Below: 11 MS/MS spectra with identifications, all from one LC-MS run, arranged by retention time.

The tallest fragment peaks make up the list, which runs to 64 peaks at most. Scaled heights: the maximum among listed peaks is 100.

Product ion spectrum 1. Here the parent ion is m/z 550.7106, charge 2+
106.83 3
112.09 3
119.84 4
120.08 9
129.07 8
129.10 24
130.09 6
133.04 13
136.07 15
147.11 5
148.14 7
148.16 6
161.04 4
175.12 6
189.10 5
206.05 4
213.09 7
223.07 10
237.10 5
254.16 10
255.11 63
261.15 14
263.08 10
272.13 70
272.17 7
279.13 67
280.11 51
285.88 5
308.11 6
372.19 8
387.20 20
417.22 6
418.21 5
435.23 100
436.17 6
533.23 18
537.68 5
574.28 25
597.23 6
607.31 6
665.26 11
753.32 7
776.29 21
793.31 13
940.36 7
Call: C(+57.02)FQC(+57.02)DENK (very strong, 98%)
PTMs: carbamidomethylation on C1 and carbamidomethylation on C4
Precursor error: +0.3 ppm
Precursor neutral mass: 1099.407 Da
Ion assignments: 147.11 -> y(1) | 261.15 -> y(2) | 665.26 -> y(5) | 793.31 -> y(6) | 308.11 -> b(2) | 436.17 -> b(3) | 129.10 -> y(1)-18 | 130.09 -> y(1)-17 | 372.19 -> y(3)-18 | 776.29 -> y(6)-17 | 133.04 -> a(1) | 280.11 -> a(2) | 120.08 -> Imm-F

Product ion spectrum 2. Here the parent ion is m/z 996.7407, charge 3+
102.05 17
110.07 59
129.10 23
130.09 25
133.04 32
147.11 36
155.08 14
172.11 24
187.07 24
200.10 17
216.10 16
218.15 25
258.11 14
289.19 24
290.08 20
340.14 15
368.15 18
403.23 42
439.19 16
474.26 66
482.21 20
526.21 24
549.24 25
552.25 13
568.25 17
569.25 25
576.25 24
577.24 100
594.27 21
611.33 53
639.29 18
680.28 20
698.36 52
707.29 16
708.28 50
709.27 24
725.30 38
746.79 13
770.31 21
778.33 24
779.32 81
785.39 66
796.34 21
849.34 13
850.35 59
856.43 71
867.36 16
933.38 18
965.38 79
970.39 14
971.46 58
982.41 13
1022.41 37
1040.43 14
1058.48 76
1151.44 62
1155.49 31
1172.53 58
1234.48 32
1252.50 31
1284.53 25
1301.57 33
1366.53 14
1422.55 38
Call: QAGEAHMAADGETNGSC(+57.02)ENSDASSHANAAK (very strong, 99%)
PTMs: carbamidomethylation on C17
Precursor error: -0.1 ppm
Precursor neutral mass: 2987.200 Da
Ion assignments: 147.11 -> y(1) | 218.15 -> y(2) | 289.19 -> y(3) | 403.23 -> y(4) | 474.26 -> y(5) | 611.33 -> y(6) | 698.36 -> y(7) | 785.39 -> y(8) | 856.43 -> y(9) | 971.46 -> y(10) | 1058.48 -> y(11) | 1172.53 -> y(12) | 1301.57 -> y(13) | 1366.53 -> y(27)^2+ | 200.10 -> b(2) | 594.27 -> b(6) | 725.30 -> b(7) | 796.34 -> b(8) | 867.36 -> b(9) | 982.41 -> b(10) | 129.10 -> y(1)-18 | 130.09 -> y(1)-17 | 1155.49 -> y(12)-17 | 1284.53 -> y(13)-17 | 368.15 -> b(4)-18 | 439.19 -> b(5)-18 | 576.25 -> b(6)-18 | 577.24 -> b(6)-17 | 707.29 -> b(7)-18 | 708.28 -> b(7)-17 | 778.33 -> b(8)-18 | 779.32 -> b(8)-17 | 850.35 -> b(9)-17 | 965.38 -> b(10)-17 | 1022.41 -> b(11)-17 | 1151.44 -> b(12)-17 | 1252.50 -> b(13)-17 | 1422.55 -> b(15)-18 | 172.11 -> a(2) | 187.07 -> internal GE | 216.10 -> internal TN | 258.11 -> internal AGE | 290.08 -> internal C(+57.02)E | 340.14 -> internal AHM | 102.05 -> Imm-E | 110.07 -> Imm-H | 133.04 -> Imm-C(cam)

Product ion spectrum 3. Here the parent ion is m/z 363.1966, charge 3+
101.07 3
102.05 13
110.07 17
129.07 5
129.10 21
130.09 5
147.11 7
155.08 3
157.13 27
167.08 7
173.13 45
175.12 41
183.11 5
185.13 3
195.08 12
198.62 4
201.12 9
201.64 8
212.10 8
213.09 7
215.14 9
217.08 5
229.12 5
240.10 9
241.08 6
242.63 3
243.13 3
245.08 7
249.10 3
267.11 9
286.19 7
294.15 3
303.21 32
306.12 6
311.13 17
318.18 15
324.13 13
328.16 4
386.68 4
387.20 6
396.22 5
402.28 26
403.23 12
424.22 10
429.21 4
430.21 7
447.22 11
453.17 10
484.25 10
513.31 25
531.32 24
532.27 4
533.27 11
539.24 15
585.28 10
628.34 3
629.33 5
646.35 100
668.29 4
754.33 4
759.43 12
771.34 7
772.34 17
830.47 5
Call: QEAIDEVKR (very strong, 99%)
PTMs: none
Precursor error: +0.9 ppm
Precursor neutral mass: 1086.568 Da
Ion assignments: 175.12 -> y(1) | 303.21 -> y(2) | 402.28 -> y(3) | 201.64 -> y(3)^2+ | 531.32 -> y(4) | 646.35 -> y(5) | 759.43 -> y(6) | 830.47 -> y(7) | 286.19 -> y(2)-17 | 513.31 -> y(4)-18 | 628.34 -> y(5)-18 | 629.33 -> y(5)-17 | 240.10 -> b(2)-18 | 241.08 -> b(2)-17 | 311.13 -> b(3)-18 | 424.22 -> b(4)-18 | 539.24 -> b(5)-18 | 668.29 -> b(6)-18 | 101.07 -> a(1) | 157.13 -> internal AI-28 | 185.13 -> internal AI | 201.12 -> internal ID-28 | 217.08 -> internal DE-28 | 229.12 -> internal ID | 245.08 -> internal DE | 102.05 -> Imm-E

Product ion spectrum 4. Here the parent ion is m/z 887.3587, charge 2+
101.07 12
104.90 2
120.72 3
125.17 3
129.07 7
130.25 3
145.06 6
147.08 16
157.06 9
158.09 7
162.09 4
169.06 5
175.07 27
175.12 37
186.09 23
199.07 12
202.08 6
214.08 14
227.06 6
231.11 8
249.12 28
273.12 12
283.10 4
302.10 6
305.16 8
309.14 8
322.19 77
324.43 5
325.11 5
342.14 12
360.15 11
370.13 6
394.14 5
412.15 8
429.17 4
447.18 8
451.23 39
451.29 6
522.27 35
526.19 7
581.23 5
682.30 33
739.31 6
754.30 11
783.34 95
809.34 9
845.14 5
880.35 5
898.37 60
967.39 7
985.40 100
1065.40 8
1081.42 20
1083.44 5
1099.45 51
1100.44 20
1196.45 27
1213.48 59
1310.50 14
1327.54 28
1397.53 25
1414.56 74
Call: SSGQSNNNSDTC(+57.02)AEFR (very strong, 99%)
PTMs: carbamidomethylation on C12
Precursor error: +0.5 ppm
Precursor neutral mass: 1772.703 Da
Ion assignments: 175.12 -> y(1) | 322.19 -> y(2) | 451.23 -> y(3) | 522.27 -> y(4) | 682.30 -> y(5) | 783.34 -> y(6) | 898.37 -> y(7) | 985.40 -> y(8) | 1099.45 -> y(9) | 1213.48 -> y(10) | 1327.54 -> y(11) | 1414.56 -> y(12) | 175.07 -> b(2) | 360.15 -> b(4) | 447.18 -> b(5) | 158.09 -> y(1)-17 | 305.16 -> y(2)-17 | 967.39 -> y(8)-18 | 1196.45 -> y(10)-17 | 1310.50 -> y(11)-17 | 1397.53 -> y(12)-17 | 157.06 -> b(2)-18 | 214.08 -> b(3)-18 | 342.14 -> b(4)-18 | 429.17 -> b(5)-18 | 147.08 -> a(2) | 145.06 -> internal SG | 186.09 -> internal GQ | 202.08 -> internal SN | 273.12 -> internal SGQ | 101.07 -> Imm-Q

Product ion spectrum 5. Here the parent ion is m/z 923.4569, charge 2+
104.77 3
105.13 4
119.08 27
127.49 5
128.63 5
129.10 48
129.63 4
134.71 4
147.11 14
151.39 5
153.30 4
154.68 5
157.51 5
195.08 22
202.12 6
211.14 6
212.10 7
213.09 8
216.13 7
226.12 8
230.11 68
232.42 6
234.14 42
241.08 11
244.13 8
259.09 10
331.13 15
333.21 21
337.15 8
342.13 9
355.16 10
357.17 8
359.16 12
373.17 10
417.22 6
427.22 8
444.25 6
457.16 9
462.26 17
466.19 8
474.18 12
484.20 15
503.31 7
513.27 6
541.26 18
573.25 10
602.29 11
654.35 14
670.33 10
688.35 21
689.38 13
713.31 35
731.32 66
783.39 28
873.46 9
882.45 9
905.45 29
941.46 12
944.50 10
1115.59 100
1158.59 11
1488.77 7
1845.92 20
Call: TQEDKEPISENIEVSK (very strong, 99%)
PTMs: none
Precursor error: -0.6 ppm
Precursor neutral mass: 1844.899 Da
Ion assignments: 147.11 -> y(1) | 234.14 -> y(2) | 333.21 -> y(3) | 462.26 -> y(4) | 689.38 -> y(6) | 905.45 -> y(8) | 1115.59 -> y(10) | 230.11 -> b(2) | 359.16 -> b(3) | 474.18 -> b(4) | 731.32 -> b(6) | 941.46 -> b(8) | 129.10 -> y(1)-18 | 216.13 -> y(2)-18 | 212.10 -> b(2)-18 | 213.09 -> b(2)-17 | 342.13 -> b(3)-17 | 457.16 -> b(4)-17 | 713.31 -> b(6)-18 | 202.12 -> a(2) | 1845.92 -> precursor | 211.14 -> internal PI | 244.13 -> internal DK | 331.13 -> internal SEN | 355.16 -> internal EDK-18 | 357.17 -> internal ENI | 373.17 -> internal EDK | 541.26 -> internal PISEN | 654.35 -> internal PISENI

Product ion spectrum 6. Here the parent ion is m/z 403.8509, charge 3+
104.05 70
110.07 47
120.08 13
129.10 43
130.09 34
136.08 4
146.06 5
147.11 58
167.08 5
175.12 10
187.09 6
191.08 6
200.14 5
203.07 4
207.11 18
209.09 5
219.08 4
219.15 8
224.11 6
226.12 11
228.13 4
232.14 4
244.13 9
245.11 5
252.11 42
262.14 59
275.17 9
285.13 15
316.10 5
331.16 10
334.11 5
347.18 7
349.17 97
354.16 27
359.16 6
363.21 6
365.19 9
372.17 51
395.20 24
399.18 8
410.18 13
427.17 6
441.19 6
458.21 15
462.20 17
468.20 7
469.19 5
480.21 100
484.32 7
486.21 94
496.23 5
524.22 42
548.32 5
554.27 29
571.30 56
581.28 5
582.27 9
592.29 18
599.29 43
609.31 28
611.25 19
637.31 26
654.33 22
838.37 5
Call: SFHNLMMSDK (very strong, 99%)
PTMs: none
Precursor error: -0.8 ppm
Precursor neutral mass: 1208.531 Da
Ion assignments: 147.11 -> y(1) | 262.14 -> y(2) | 349.17 -> y(3) | 480.21 -> y(4) | 611.25 -> y(5) | 372.17 -> b(3) | 486.21 -> b(4) | 599.29 -> b(5) | 129.10 -> y(1)-18 | 130.09 -> y(1)-17 | 244.13 -> y(2)-18 | 245.11 -> y(2)-17 | 331.16 -> y(3)-18 | 462.20 -> y(4)-18 | 354.16 -> b(3)-18 | 468.20 -> b(4)-18 | 469.19 -> b(4)-17 | 581.28 -> b(5)-18 | 207.11 -> a(2) | 458.21 -> a(4) | 571.30 -> a(5) | 191.08 -> internal MS-28 | 200.14 -> internal NL-28 | 203.07 -> internal SD | 219.08 -> internal MS | 224.11 -> internal HN-28 | 228.13 -> internal NL | 252.11 -> internal HN | 285.13 -> internal FH | 316.10 -> internal MSD-18 | 334.11 -> internal MSD | 365.19 -> internal HNL | 399.18 -> internal FHN | 496.23 -> internal HNLM | 104.05 -> Imm-M | 110.07 -> Imm-H | 120.08 -> Imm-F

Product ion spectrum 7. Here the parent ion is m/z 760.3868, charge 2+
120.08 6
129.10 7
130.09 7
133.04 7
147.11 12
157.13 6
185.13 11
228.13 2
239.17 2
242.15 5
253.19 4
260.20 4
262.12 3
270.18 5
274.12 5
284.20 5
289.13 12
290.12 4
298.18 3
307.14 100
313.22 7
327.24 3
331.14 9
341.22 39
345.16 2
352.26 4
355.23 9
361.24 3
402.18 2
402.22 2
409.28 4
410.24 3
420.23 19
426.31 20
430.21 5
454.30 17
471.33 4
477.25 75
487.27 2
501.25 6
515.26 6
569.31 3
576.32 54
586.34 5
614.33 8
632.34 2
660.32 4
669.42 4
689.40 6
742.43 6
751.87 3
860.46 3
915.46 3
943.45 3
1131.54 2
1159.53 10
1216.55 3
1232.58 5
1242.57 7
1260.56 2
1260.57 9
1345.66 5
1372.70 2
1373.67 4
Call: FNQNRPWSETIK (strong, 90%)
PTMs: none
Precursor error: +0.7 ppm
Precursor neutral mass: 1518.759 Da
Ion assignments: 147.11 -> y(1) | 260.20 -> y(2) | 361.24 -> y(3) | 860.46 -> y(7) | 1372.70 -> y(11) | 262.12 -> b(2) | 660.32 -> b(5) | 943.45 -> b(7) | 1159.53 -> b(9) | 1260.57 -> b(10) | 1373.67 -> b(11) | 129.10 -> y(1)-18 | 130.09 -> y(1)-17 | 1242.57 -> b(10)-18 | 915.46 -> a(7) | 1131.54 -> a(9) | 1232.58 -> a(10) | 1345.66 -> a(11) | 751.87 -> precursor-17^2+ | 120.08 -> Imm-F

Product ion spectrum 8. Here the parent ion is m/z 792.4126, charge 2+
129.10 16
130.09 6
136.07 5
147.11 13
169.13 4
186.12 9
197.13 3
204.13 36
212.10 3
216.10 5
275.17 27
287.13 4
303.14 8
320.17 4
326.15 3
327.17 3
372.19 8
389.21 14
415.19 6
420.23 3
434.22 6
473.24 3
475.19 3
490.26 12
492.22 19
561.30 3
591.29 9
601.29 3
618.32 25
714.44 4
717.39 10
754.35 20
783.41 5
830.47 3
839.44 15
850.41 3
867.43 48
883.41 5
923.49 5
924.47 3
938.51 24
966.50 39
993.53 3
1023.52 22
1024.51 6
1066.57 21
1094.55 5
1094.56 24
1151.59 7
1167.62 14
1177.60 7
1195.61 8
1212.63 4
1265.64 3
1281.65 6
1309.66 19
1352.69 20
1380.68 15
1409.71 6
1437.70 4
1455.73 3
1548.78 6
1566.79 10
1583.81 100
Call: YRGDVYLVGATNAGK (very strong, 99%)
PTMs: none
Precursor error: +0.2 ppm
Precursor neutral mass: 1582.811 Da
Ion assignments: 147.11 -> y(1) | 204.13 -> y(2) | 275.17 -> y(3) | 389.21 -> y(4) | 490.26 -> y(5) | 561.30 -> y(6) | 618.32 -> y(7) | 717.39 -> y(8) | 830.47 -> y(9) | 993.53 -> y(10) | 320.17 -> b(2) | 492.22 -> b(4) | 591.29 -> b(5) | 754.35 -> b(6) | 867.43 -> b(7) | 434.22 -> b(7)^2+ | 966.50 -> b(8) | 1023.52 -> b(9) | 1094.56 -> b(10) | 1195.61 -> b(11) | 1309.66 -> b(12) | 1380.68 -> b(13) | 129.10 -> y(1)-18 | 130.09 -> y(1)-17 | 186.12 -> y(2)-18 | 372.19 -> y(4)-17 | 473.24 -> y(5)-17 | 601.29 -> y(7)-17 | 303.14 -> b(2)-17 | 475.19 -> b(4)-17 | 850.41 -> b(7)-17 | 1177.60 -> b(11)-18 | 839.44 -> a(7) | 938.51 -> a(8) | 1066.57 -> a(10) | 1167.62 -> a(11) | 1352.69 -> a(13) | 783.41 -> precursor-18^2+ | 1583.81 -> precursor | 216.10 -> internal TN | 287.13 -> internal ATN | 136.07 -> Imm-Y

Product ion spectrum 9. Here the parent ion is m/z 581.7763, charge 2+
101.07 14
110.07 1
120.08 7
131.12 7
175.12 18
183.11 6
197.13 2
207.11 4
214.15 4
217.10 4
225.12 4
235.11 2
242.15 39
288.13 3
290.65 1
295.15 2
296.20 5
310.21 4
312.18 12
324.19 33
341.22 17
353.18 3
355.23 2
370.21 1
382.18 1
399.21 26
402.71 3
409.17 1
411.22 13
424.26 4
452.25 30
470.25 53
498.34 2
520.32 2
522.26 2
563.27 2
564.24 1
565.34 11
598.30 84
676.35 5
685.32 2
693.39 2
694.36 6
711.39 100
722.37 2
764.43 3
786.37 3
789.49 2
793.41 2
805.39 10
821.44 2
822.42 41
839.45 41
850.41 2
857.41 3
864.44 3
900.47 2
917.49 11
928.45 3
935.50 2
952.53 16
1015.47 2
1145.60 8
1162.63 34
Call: FSAATYLM(+15.99)DK (strong, 90%)
PTMs: oxidation on M8
Precursor error: +0.4 ppm
Precursor neutral mass: 1161.538 Da
Ion assignments: 409.17 -> y(3) | 522.26 -> y(4) | 685.32 -> y(5) | 786.37 -> y(6) | 857.41 -> y(7) | 928.45 -> y(8) | 1015.47 -> y(9) | 235.11 -> b(2) | 722.37 -> y(6)-64 | 793.41 -> y(7)-64 | 864.44 -> y(8)-64 | 217.10 -> b(2)-18 | 288.13 -> b(3)-18 | 207.11 -> a(2) | 120.08 -> Imm-F

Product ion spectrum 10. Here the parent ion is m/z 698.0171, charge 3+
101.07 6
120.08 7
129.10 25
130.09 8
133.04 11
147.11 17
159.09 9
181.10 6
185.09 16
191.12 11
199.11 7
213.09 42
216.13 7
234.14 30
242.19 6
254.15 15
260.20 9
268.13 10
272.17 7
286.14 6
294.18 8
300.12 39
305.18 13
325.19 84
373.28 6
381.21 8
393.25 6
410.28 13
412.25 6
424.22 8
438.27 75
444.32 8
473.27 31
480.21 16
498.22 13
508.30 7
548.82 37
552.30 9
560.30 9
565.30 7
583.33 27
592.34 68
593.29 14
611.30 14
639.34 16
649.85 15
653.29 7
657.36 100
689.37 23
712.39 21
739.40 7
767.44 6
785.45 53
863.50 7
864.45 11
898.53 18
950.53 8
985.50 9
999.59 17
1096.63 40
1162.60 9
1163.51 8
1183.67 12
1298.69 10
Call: VPRPDALDNESWGFVHPR (strong, 90%)
PTMs: none
Precursor error: +0.4 ppm
Precursor neutral mass: 2091.029 Da
Ion assignments: 272.17 -> y(2) | 508.30 -> y(4) | 712.39 -> y(6) | 985.50 -> y(8) | 565.30 -> b(5) | 864.45 -> b(8) | 424.22 -> b(8)-17^2+ | 120.08 -> Imm-F | 159.09 -> Imm-W

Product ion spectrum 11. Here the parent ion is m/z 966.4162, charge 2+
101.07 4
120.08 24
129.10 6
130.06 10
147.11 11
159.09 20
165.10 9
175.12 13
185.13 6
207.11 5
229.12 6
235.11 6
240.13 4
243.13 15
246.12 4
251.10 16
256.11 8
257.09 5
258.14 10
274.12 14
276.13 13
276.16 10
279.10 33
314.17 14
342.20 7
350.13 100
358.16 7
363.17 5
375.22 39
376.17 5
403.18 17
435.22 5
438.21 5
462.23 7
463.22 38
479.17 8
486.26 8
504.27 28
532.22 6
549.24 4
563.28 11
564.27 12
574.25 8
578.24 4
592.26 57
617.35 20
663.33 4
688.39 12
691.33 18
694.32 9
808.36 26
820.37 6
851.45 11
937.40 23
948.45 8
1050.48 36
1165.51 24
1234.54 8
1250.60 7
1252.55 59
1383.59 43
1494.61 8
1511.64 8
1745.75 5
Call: WSFQMSDLENMTSAER (very strong, 99%)
PTMs: none
Precursor error: -0.6 ppm
Precursor neutral mass: 1930.818 Da
Ion assignments: 175.12 -> y(1) | 462.23 -> y(4) | 563.28 -> y(5) | 694.32 -> y(6) | 808.36 -> y(7) | 937.40 -> y(8) | 1050.48 -> y(9) | 1165.51 -> y(10) | 1252.55 -> y(11) | 1383.59 -> y(12) | 1511.64 -> y(13) | 1745.75 -> y(15) | 274.12 -> b(2) | 549.24 -> b(4) | 574.25 -> y(10)-18^2+ | 1234.54 -> y(11)-18 | 1494.61 -> y(13)-17 | 256.11 -> b(2)-18 | 403.18 -> b(3)-18 | 532.22 -> b(4)-17 | 246.12 -> a(2) | 358.16 -> internal DLE | 363.17 -> internal SFQ | 101.07 -> Imm-Q | 120.08 -> Imm-F | 159.09 -> Imm-W

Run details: For digestion, trypsin was used. The instrument in this experiment was Orbitrap Fusion Lumos.